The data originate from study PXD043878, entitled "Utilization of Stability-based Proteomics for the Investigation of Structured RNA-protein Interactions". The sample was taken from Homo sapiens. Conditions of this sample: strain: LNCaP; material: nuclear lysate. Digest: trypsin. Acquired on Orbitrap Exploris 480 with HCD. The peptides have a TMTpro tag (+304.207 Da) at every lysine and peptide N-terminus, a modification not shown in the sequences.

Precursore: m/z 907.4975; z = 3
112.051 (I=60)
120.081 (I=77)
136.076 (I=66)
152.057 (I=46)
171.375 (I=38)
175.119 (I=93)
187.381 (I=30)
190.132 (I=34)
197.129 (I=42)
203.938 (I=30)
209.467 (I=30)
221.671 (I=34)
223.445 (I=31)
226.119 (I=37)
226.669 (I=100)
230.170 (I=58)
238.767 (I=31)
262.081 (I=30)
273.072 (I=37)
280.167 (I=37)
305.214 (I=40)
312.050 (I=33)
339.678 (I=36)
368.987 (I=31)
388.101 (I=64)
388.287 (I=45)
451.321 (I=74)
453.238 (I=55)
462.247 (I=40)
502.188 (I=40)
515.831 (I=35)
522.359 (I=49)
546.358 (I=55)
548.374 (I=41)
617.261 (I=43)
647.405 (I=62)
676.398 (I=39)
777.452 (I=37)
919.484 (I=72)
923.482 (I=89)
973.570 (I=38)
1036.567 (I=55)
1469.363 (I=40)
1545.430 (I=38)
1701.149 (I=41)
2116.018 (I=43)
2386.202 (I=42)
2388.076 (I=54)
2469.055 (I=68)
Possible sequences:
1. QLTEM[Oxidation]LPSILNQLGADSLTSLR: 90%
Elemental formula: C111[13C]7H203N29[15N]2O39S
Calculated mass: 2719.4751 Da
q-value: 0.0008
Protein's organism: Homo sapiens
Precursor neutral mass: 2719.471 Da
Assigned peaks: 175.119 (y1), 923.482 (b5), 919.484 (y9), 647.405 (b3), 1036.567 (b6), 546.358 (b2), 305.214 (tag ion), 676.398 (y6)